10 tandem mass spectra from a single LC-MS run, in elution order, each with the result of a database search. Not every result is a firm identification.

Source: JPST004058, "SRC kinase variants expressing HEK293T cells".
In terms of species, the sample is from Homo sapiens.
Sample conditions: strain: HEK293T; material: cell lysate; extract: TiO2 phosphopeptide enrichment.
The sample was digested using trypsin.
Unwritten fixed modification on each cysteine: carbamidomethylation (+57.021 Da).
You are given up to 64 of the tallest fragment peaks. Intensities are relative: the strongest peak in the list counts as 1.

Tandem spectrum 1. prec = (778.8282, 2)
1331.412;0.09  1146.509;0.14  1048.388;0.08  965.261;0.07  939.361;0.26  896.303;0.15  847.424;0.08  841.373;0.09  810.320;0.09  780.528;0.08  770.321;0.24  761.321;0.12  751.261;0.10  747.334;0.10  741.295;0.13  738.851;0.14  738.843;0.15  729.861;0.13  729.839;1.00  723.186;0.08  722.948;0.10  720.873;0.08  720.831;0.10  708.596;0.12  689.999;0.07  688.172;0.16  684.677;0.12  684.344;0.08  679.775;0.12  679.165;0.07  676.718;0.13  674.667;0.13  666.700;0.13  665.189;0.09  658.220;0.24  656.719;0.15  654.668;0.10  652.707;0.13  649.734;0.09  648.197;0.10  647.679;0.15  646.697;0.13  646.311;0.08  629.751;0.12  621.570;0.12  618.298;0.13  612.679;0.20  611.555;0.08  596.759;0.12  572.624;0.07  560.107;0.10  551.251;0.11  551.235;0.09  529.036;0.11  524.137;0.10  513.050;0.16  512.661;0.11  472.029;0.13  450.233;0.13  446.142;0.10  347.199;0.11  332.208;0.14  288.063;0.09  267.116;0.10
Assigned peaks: 618.298 y5, 747.334 y6, 1146.509 y10, 810.320 b7, 939.361 b8, 841.373 b8-98, 729.839 prec-98(2+), 770.321 prec-17(2+)
Top hit: RSS(+79.97)GENVENNSQR
Confidence in the match: 0.60
Next best: RS(+79.97)SGENVENNSQR, 0.25
Too few site-determining ions to place the modification firmly.

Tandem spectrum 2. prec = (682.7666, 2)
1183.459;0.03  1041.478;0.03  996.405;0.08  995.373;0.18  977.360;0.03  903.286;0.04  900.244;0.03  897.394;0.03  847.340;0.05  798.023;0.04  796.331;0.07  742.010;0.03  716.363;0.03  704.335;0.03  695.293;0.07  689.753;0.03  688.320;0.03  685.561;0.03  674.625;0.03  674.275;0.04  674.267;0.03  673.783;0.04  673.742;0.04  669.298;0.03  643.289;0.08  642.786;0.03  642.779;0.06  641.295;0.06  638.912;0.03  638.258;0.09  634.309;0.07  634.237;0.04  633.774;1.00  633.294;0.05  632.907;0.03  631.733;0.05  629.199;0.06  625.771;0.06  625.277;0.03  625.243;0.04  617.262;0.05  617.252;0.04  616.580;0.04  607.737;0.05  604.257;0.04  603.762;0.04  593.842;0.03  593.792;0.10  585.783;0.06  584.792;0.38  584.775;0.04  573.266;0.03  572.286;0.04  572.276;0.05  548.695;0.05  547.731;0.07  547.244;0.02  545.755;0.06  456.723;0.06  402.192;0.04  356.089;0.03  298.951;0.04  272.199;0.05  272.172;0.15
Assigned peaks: 272.172 y2, 638.258 y5, 695.293 y6, 796.331 y7, 402.192 b3, 995.373 b9-98, 633.774 prec-98(2+)
Top hit: RMNS(+79.97)TGGQT(+79.97)PR
Confidence in the match: 0.90
Next best: RMNST(+79.97)GGQT(+79.97)PR, 0.10
Too few site-determining ions to place the modification firmly.
Chemical formula: C46H83N19O23P2S
Order taken from the database: R1-N3, G7-T9, P10-R11

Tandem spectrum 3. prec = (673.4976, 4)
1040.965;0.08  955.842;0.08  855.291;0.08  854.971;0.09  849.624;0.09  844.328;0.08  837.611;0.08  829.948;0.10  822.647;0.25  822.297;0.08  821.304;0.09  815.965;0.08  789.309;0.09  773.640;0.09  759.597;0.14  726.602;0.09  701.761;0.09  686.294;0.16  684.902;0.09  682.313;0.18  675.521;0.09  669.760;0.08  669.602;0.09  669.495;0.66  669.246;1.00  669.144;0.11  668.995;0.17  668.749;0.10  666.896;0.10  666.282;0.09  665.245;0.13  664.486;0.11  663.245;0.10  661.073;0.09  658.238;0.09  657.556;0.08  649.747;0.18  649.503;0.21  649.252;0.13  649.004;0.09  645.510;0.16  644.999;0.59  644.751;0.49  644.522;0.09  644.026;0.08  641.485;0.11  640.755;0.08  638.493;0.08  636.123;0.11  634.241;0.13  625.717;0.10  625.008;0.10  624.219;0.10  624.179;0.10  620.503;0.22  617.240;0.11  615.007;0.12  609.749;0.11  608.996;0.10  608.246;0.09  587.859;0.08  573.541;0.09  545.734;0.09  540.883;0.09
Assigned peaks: 649.004 prec-98(4+), 668.995 prec-18(4+), 669.246 prec-17(4+), 649.252 prec-98(4+) M+1, 649.503 prec-98(4+) M+2, 669.495 prec-17(4+) M+1
Top hit: AQEAEAQS(+79.97)EDDDEDTEEEQGEEK
Confidence in the match: 0.40
Next best: AQEAEAQSEDDDEDT(+79.97)EEEQGEEK, 0.20
Too few site-determining ions to place the modification firmly.

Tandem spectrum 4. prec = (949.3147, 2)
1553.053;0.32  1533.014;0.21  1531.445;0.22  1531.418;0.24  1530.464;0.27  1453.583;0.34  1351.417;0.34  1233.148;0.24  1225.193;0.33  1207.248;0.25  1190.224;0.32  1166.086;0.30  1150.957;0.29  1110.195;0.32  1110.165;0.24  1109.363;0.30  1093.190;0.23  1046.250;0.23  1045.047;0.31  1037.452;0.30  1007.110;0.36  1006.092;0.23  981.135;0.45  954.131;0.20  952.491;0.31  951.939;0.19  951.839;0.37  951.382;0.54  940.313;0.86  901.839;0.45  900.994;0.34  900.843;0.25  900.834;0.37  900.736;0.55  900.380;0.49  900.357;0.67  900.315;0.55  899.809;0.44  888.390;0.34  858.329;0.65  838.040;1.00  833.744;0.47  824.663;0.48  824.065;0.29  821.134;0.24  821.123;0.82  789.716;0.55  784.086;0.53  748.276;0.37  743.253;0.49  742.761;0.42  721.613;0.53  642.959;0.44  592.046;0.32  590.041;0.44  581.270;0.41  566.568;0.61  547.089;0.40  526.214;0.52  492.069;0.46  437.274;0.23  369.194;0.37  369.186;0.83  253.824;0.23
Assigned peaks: 369.186 b3, 581.270 b5, 748.276 b6, 1351.417 b11, 900.315 prec-98(2+), 940.313 prec-18(2+)
Top hit: RPDPDS(+79.97)DEDEDY(+79.97)ER
Confidence in the match: 0.90
Chemical formula: C69H102N20O39P2
Order taken from the database: R1-D3, P4-D5, D7-D11, Y12-R14

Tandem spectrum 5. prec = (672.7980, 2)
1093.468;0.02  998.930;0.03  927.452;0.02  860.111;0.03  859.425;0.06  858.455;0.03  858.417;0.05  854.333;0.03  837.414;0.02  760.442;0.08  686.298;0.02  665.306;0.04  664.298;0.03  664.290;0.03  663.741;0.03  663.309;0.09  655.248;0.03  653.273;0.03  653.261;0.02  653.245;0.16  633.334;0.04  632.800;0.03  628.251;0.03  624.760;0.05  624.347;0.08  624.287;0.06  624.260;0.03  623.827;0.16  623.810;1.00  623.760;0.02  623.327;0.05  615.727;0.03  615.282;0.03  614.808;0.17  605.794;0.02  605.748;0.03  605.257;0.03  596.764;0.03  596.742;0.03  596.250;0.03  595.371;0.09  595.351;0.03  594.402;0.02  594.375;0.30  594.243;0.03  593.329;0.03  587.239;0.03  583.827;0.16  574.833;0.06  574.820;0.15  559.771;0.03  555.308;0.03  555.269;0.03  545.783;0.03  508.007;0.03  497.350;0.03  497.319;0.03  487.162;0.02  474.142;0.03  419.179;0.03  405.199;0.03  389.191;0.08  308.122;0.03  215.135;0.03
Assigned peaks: 497.319 y4, 594.375 y5, 858.417 y7, 487.162 b3, 760.442 y7-98, 927.452 y8-98, 389.191 b3-98, 653.245 b5-98, 623.810 prec-98(2+), 664.290 prec-17(2+)
Top hit: RYS(+79.97)PS(+79.97)PPPKR
Confidence in the match: 0.90
Chemical formula: C53H87N17O20P2
Order taken from the database: R1-S3, P4-S5, P7-R10

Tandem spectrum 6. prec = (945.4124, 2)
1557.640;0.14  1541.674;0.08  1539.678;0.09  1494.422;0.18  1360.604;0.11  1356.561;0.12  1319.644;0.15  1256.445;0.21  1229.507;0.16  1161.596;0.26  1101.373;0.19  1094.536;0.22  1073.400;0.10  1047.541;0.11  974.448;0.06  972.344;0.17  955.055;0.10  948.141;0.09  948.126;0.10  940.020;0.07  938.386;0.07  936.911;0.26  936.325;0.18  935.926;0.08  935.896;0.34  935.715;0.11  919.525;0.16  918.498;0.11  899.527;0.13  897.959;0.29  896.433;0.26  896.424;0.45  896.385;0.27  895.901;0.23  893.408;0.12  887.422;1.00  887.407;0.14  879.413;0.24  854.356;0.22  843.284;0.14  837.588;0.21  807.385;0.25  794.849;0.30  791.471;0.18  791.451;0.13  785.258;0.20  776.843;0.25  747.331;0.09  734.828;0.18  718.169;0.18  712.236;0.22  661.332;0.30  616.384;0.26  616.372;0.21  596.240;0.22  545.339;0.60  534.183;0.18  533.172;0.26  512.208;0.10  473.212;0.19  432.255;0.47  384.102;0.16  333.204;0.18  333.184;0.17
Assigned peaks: 333.184 y3, 432.255 y4, 545.339 y5, 616.372 y6, 918.498 y9, 1047.541 y10, 1161.596 y11, 1319.644 y13, 843.284 b8, 1557.640 b15, 734.828 y14-18(2+), 1256.445 b12-18, 1360.604 b14-98, 896.424 prec-98(2+), 936.911 prec-17(2+)
Top hit: SSQTS(+79.97)GTNEQSSAIVSAR
Confidence in the match: 0.30
Next best: S(+79.97)SQTSGTNEQSSAIVSAR, 0.25; SS(+79.97)QTSGTNEQSSAIVSAR, 0.20; SSQT(+79.97)SGTNEQSSAIVSAR, 0.15
Too few site-determining ions to place the modification firmly.

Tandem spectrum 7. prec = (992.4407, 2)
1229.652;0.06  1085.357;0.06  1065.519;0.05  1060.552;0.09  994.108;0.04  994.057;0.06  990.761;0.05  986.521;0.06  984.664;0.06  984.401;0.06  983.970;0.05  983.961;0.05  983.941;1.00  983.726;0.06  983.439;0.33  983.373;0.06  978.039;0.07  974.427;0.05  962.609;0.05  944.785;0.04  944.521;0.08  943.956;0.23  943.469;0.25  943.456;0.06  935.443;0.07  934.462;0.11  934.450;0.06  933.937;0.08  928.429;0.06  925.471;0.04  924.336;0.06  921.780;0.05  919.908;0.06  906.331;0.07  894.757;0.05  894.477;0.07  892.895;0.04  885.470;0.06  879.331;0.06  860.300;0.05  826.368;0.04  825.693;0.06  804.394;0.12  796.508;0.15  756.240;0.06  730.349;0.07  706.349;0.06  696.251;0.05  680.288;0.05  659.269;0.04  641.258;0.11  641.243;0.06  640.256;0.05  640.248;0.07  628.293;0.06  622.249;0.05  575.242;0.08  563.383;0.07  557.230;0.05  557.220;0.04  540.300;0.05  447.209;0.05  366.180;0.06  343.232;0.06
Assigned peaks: 796.508 y7, 1060.552 y9, 575.242 b5, 756.240 b6, 924.336 b8, 557.220 b5-18, 826.368 b8-98, 906.331 b8-18, 943.456 prec-98(2+), 983.439 prec-18(2+), 983.941 prec-17(2+)
Top hit: ETNTET(+79.97)PAPS(+79.97)PTVVRPK
Confidence in the match: 0.55
Next best: ETNT(+79.97)ETPAPS(+79.97)PTVVRPK, 0.20; ET(+79.97)NTETPAPS(+79.97)PTVVRPK, 0.10
Too few site-determining ions to place the modification firmly.

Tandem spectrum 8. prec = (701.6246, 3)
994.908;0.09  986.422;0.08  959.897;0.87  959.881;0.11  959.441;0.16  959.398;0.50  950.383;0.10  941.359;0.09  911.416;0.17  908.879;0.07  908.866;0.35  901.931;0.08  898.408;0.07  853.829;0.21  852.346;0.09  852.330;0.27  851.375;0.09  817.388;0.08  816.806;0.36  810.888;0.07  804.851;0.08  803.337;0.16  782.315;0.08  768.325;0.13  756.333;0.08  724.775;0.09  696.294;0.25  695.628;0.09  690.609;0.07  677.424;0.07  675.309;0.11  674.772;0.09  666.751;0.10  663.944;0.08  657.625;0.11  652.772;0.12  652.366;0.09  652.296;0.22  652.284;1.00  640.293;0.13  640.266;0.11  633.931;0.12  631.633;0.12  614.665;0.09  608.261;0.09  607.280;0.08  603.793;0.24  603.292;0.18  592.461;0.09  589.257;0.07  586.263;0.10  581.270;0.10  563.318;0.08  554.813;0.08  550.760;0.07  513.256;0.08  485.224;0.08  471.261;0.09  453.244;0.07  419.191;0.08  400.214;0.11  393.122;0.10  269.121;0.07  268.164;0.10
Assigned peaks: 816.806 y13(2+), 852.330 y14(2+), 908.866 y15(2+), 959.398 y16(2+), 994.908 y17(2+), 400.214 b4, 471.261 b5, 674.772 y12-98(2+), 803.337 y14-98(2+), 950.383 y16-18(2+), 269.121 b3-18, 453.244 b5-18, 695.628 prec-18(3+), 959.897 y16(2+) M+1
Top hit: NATLAWDSSHSS(+79.97)IQNS(+79.97)PK
Confidence in the match: 0.40
Next best: NATLAWDSSHS(+79.97)SIQNS(+79.97)PK, 0.15; NATLAWDSS(+79.97)HSSIQNS(+79.97)PK, 0.05; NATLAWDSSHS(+79.97)S(+79.97)IQNSPK, 0.05
Too few site-determining ions to place the modification firmly.

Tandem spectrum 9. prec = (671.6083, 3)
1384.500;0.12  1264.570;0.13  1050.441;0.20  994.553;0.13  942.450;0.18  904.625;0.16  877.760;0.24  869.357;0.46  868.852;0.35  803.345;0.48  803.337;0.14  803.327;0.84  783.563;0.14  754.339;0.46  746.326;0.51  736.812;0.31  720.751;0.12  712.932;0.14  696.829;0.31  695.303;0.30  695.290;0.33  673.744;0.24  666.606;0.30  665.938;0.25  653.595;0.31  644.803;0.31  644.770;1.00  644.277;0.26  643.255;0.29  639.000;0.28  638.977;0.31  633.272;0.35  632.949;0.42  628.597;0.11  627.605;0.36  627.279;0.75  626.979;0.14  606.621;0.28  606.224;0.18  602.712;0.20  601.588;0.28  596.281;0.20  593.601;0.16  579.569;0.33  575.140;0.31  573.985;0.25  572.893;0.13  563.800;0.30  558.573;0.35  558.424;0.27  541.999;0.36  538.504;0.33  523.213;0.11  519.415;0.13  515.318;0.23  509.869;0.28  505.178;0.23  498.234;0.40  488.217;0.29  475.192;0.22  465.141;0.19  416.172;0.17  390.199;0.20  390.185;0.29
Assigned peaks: 515.318 y5, 390.185 y7(2+), 644.770 y11(2+), 695.290 y12(2+), 803.327 y14(2+), 868.852 y15(2+), 579.569 y15(3+), 696.829 y13-98(2+), 736.812 y13-18(2+), 754.339 y14-98(2+), 505.178 b4-18, 606.224 b5-18, 665.938 prec-17(3+), 475.192 internal-PS(+79.97)PL, 869.357 y15(2+) M+1
Top hit: EFMDTTGERS(+79.97)PS(+79.97)PLTGK
Confidence in the match: 0.90
Chemical formula: C78H127N21O35P2S
Order taken from the database: E1-F2, D4-T5, G7-S10, P11-S12, P13-K17

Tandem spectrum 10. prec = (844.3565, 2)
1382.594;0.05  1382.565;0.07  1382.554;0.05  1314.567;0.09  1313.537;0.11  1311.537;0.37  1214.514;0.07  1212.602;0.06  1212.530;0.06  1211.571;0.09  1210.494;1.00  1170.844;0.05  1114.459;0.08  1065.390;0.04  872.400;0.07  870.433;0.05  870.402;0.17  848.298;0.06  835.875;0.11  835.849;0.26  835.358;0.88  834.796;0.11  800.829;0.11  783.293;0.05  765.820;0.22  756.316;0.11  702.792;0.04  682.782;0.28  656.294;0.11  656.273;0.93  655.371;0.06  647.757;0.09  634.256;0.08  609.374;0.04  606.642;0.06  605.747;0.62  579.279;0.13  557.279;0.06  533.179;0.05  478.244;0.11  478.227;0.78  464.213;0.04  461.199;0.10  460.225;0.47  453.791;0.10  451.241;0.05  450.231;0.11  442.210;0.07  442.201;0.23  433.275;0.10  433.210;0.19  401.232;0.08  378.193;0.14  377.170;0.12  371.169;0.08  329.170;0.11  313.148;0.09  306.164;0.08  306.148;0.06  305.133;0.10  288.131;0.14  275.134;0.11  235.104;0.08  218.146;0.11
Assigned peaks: 218.146 y2, 579.279 y5, 870.402 y8, 1210.494 y10, 605.747 y10(2+), 1311.537 y11, 656.273 y11(2+), 1382.565 y12, 306.148 b3, 478.227 b5, 647.757 y11-17(2+), 682.782 y12-18(2+), 756.316 y13-18(2+), 288.131 b3-18, 460.225 b5-18, 557.279 b6-18, 835.358 prec-18(2+), 835.849 prec-17(2+)
Top hit: ASFATPY(+79.97)GYAMETAK
Confidence in the match: 0.90
Chemical formula: C73H107N16O26PS
Order taken from the database: A1-F3, P6-Y7, G8-A10, M11-T13, A14-K15